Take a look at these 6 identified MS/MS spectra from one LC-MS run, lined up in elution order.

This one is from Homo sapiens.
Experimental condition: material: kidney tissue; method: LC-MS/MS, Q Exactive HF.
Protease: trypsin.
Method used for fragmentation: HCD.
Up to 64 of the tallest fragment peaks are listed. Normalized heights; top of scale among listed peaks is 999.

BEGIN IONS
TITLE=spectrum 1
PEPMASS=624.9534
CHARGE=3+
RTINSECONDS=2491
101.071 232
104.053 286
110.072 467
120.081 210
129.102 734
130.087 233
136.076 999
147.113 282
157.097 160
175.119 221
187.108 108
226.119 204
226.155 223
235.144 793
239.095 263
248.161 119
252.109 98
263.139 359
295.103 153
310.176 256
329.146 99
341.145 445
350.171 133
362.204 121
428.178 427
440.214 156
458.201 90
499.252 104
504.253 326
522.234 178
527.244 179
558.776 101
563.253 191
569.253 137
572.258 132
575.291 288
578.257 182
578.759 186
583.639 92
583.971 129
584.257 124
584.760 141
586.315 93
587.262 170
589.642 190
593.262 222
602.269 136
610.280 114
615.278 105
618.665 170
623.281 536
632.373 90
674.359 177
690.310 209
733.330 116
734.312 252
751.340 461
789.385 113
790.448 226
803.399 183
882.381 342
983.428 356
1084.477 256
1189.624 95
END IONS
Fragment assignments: y1 +K (147.113), y2 +T (248.161), y3 +N (362.204), y4 +C(cam) (522.234), y5 +T (623.281), y6 +Q (751.340), y7 +M (882.381), y8 +T (983.428), y9 +T (1084.477), b2 +YV (263.139), b3 +S (350.171), b6 +PQD (690.310), b7 +V (789.385), y1-H2O (129.102), y1-NH3 (130.087), y6-H2O (733.330), y6-NH3 (734.312), a2 (235.144), internal VS (187.108), internal PQ (226.119), internal PQD (341.145), internal SPQD (428.178), internal PQDV (440.214), immonium Q (101.071), immonium M (104.053), immonium Y (136.076)
Rank 1: YVSPQDVTTMQTC(cam)NTK, 0.99
Modified residues: carbamidomethylation on C13 | Monoisotopic mass: 1871.8393 Da | Explained intensity: 56% | Organism: Homo sapiens | Precursor neutral mass: 1871.838 Da | Residues whose order the peaks leave open: Y1-V2, P4-D6

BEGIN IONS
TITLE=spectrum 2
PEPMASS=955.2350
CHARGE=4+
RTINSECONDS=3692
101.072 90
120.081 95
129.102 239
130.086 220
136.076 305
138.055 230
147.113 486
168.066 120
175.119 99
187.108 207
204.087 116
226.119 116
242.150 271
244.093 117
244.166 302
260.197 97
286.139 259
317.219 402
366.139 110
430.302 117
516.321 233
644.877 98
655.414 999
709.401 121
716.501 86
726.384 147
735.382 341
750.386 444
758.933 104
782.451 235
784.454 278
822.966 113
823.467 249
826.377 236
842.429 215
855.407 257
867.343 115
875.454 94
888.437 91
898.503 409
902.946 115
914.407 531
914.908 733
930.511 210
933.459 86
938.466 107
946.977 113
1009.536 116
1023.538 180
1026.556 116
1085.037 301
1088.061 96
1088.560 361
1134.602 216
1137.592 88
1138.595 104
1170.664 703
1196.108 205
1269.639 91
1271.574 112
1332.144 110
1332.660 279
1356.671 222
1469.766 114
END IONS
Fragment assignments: y1 +K (147.113), y2 +L (260.197), y3 +G (317.219), y4 +L (430.302), y6 +PQ (655.414), y7 +E (784.454), y8 +N (898.503), y9 +Q (1026.556), y11 +DQ (1269.639), y12 +S (1356.671), b9++ (516.321), b11++ +WA (644.877), b12++ +E (709.401), b13++ +V (758.933), b14++ +Q (822.966), b16++ +SQ (930.511), b18++ +GE (1023.538), b19++ +E (1088.061), b20++ +T (1138.595), b24++ (1332.144), b24+++ (888.437), y1-H2O (129.102), y1-NH3 (130.086), y9-NH3 (1009.536), y10-NH3 (1137.592), immonium Q (101.072), b14++ 13C (823.467), b19++ 13C (1088.560)
Rank 1: KRKPPVPLDWAEVQSQGEETNASDQQNEPQLGLK at M+1, 0.85
Modified residues: none | Monoisotopic mass: 3815.9078 Da | Explained intensity: 43% | Organism: Homo sapiens | Precursor neutral mass: 3816.911 Da (M+1 peak) | Residues whose order the peaks leave open: K1-D9, W10-A11, S15-Q16, G17-E18, N21-A22, P29-Q30

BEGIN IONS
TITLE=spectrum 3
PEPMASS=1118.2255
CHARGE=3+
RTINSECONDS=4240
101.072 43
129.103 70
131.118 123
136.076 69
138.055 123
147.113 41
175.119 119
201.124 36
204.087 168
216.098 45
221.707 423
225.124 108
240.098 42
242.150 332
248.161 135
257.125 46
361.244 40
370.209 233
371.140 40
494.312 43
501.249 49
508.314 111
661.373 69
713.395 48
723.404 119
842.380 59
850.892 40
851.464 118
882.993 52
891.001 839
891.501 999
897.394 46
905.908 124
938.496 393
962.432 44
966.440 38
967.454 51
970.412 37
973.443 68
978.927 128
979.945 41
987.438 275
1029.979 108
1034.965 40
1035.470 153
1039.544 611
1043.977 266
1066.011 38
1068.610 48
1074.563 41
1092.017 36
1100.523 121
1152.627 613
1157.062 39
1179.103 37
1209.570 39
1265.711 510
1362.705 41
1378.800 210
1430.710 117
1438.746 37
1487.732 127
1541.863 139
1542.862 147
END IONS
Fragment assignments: y1 +K (147.113), y2 +T (248.161), y3 +L (361.244), y4 +F (508.314), y6 +NT (723.404), y7 +Q (851.464), y8 +S (938.496), y9 +T (1039.544), y10 +L (1152.627), y11 +L (1265.711), y12 +L (1378.800), y13 +Y (1541.863), b2 +IQ (242.150), b3 +Q (370.209), b4 +M (501.249), b8 (966.440), b10 +DK (1209.570), b15++ (905.908), b16++ +Y (987.438), b17++ +L (1043.977), b18++ +L (1100.523), b19++ +L (1157.062), y1-H2O (129.103), b2-NH3 (225.124), b15-NH3++ (897.394), b16-NH3++ (978.927), b17-H2O++ (1034.965), b17-NH3++ (1035.470), b18-NH3++ (1092.017), internal SQ (216.098), internal QQ (257.125), immonium Q (101.072), immonium Y (136.076), y13 13C (1542.862)
Rank 1: IQQMEAQHDKTENEQYLLLTSQNTFLTK at M+1, 0.90
Modified residues: none | Monoisotopic mass: 3350.6453 Da | Explained intensity: 57% | Organism: Homo sapiens | Precursor neutral mass: 3351.655 Da (M+1 peak) | Residues whose order the peaks leave open: I1-Q2, E5-H8, D9-K10, T11-Q15, N23-T24

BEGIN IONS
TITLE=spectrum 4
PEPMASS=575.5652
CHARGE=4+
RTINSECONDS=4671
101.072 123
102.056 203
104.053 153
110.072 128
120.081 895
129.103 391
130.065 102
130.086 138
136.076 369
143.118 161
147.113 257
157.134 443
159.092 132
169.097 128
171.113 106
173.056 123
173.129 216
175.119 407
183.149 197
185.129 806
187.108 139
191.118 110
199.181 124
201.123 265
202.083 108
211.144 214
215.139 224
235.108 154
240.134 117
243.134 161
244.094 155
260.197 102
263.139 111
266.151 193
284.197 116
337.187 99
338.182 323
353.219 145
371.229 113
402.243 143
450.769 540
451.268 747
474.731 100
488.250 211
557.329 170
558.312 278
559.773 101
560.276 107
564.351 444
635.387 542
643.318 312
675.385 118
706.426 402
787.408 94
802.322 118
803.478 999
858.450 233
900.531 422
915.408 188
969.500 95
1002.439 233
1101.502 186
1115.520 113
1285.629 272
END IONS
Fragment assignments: y1 +R (175.119), y2 +Y (338.182), y3 +L (451.268), y4 +L (564.351), y5 +A (635.387), y6 +A (706.426), y7 +P (803.478), y7++ (402.243), y8 +P (900.531), y8++ (450.769), b2 +IA (185.129), b3 +V (284.197), b4 +S (371.229), b12 (1285.629), b12++ (643.318), b4-H2O (353.219), a2 (157.134), internal AV-CO (143.118), internal PA (169.097), internal AV (171.113), internal SI-CO (173.129), internal LP-CO (183.149), internal VS (187.108), internal SI (201.123), internal LP (211.144), internal IE-CO (215.139), internal PAA (240.134), internal IE (243.134), internal PPA (266.151), internal PPAA (337.187), immonium E (102.056), immonium Y (136.076)
Rank 1: IAVSIEDEANKDLPPAALLYR at M+1, 0.90
Modified residues: none | Monoisotopic mass: 2297.2267 Da | Explained intensity: 64% | Organism: Homo sapiens | Precursor neutral mass: 2298.232 Da (M+1 peak) | Residues whose order the peaks leave open: I1-A2, I5-D12

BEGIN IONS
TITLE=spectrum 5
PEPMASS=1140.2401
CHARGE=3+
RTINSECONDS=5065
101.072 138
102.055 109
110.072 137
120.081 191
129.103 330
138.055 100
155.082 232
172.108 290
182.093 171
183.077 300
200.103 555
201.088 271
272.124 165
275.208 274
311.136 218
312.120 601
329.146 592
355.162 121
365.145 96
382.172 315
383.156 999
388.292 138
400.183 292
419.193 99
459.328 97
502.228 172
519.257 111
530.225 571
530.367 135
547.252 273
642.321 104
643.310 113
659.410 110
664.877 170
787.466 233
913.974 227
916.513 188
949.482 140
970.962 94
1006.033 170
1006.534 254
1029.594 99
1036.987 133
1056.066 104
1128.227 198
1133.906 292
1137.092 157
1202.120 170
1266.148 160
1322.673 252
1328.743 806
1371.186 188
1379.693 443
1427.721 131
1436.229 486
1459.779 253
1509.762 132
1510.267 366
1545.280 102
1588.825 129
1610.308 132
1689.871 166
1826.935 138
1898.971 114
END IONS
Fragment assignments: y2 +KK (275.208), y3 +I (388.292), y4 +A (459.328), y5 +A (530.367), y6 +E (659.410), y8 +GA (787.466), y9 +E (916.513), y10 +L (1029.594), y13 +PTT (1328.743), y13++ (664.877), y14 +M (1459.779), y15 +E (1588.825), y16 +T (1689.871), y17 +H (1826.935), y17++ (913.974), y18++ +A (949.482), y19++ +L (1006.033), y21++ +YV (1137.092), y24++ +NQE (1322.673), y25++ +N (1379.693), y26++ +L (1436.229), y27++ +F (1509.762), y28++ +A (1545.280), b2 +QA (200.103), b3 +E (329.146), b4 +A (400.183), b5 +F (547.252), y1-H2O (129.103), y25-NH3++ (1371.186), y26-NH3++ (1427.721), b2-H2O (182.093), b2-NH3 (183.077), b3-H2O (311.136), b3-NH3 (312.120), b4-H2O (382.172), b4-NH3 (383.156), b5-NH3 (530.225), b6-H2O (642.321), b6-NH3 (643.310), b17-H2O++ (970.962), a1 (101.072), a2 (172.108), a5 (519.257), p-H2O+++ (1133.906), internal AE (201.088), internal AEA (272.124), internal AEAF (419.193), immonium E (102.055), immonium H (110.072), immonium F (120.081), y19++ 13C (1006.534), y27++ 13C (1510.267)
Rank 1: QAEAFLNNQEYVLAHTEMPTTLEGAEAAIKK at M+1, 0.90
Modified residues: none | Monoisotopic mass: 3416.6922 Da | Explained intensity: 88% | Organism: Homo sapiens | Precursor neutral mass: 3417.698 Da (M+1 peak) | Residues whose order the peaks leave open: Q1-A2, N8-E10, Y11-V12, P19-T21, G24-A25

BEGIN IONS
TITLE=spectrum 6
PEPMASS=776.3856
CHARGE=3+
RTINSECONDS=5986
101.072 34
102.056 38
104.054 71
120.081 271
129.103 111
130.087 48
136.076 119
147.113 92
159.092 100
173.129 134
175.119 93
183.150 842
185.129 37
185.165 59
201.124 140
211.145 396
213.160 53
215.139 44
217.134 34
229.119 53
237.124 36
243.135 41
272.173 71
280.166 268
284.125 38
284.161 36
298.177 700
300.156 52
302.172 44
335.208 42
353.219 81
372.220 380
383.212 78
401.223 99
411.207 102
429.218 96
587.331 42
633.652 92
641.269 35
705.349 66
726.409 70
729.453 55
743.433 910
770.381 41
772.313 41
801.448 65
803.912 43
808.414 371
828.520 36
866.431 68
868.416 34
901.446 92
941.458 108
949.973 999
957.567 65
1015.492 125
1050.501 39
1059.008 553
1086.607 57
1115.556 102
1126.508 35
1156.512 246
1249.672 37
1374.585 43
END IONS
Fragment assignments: y1 +R (175.119), y2 +P (272.173), y6 (743.433), y6++ (372.220), y14++ (808.414), y16++ +AD (901.446), y17++ +P (949.973), y18++ +M (1015.492), y19++ +S (1059.008), y20++ +L (1115.556), b2 +PL (211.145), b3 +S (298.177), b4 +M (429.218), y6-NH3 (726.409), y17-NH3++ (941.458), y19-NH3++ (1050.501), b3-H2O (280.166), b4-H2O (411.207), a2 (183.150), a4 (401.223), p-H2O+++ (770.381), internal LS-CO (173.129), internal IV-CO (185.165), internal LS (201.124), internal IV (213.160), internal PAD (284.125), internal PADGNW (641.269), immonium M (104.054), immonium F (120.081), immonium W (159.092)
Rank 1: PLSMPADGNWMGIVDPFARPR, 0.90
Modified residues: none | Monoisotopic mass: 2326.1351 Da | Explained intensity: 78% | Precursor neutral mass: 2326.135 Da | Residues whose order the peaks leave open: A6-D7, G8-D15, P16-R19